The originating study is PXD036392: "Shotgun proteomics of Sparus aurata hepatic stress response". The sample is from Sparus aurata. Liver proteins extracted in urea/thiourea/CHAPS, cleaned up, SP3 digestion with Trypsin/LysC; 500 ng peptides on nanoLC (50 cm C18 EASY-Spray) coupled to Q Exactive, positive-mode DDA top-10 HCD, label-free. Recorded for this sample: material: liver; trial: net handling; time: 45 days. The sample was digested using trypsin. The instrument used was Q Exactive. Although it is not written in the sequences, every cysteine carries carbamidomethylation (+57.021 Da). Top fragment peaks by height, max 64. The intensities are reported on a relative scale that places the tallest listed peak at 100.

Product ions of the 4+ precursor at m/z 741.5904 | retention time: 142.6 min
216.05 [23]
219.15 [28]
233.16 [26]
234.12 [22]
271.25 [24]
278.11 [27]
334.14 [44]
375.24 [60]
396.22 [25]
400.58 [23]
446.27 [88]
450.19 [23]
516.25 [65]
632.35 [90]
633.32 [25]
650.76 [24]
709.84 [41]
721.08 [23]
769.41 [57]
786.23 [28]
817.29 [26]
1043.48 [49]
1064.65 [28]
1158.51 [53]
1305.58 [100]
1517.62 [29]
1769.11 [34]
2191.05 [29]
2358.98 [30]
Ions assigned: y10 at 1305.58 | y5 at 632.35 | y4 at 446.27 | b5-H2O at 516.25 | y3 at 375.24 | y6 at 769.41 | y9 at 1158.51 | y8 at 1043.48 | internal-ADF at 334.14 | y11^2 at 709.84 | internal-YN at 278.11
Leading candidate: TVADFVATGGSDYNFLFDNCHWASIR, probability 90%
Modifications: only the fixed ones
Molecular formula: C133H187N35O41S
Calculated monoisotopic mass: 2962.3344 Da
Precursor error: -0.7 ppm
Intensity explained: 59%
Bonds covered: 8 of 25
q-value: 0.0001
Order not shown by the fragments: T1-F15, N19-C20, S24-R26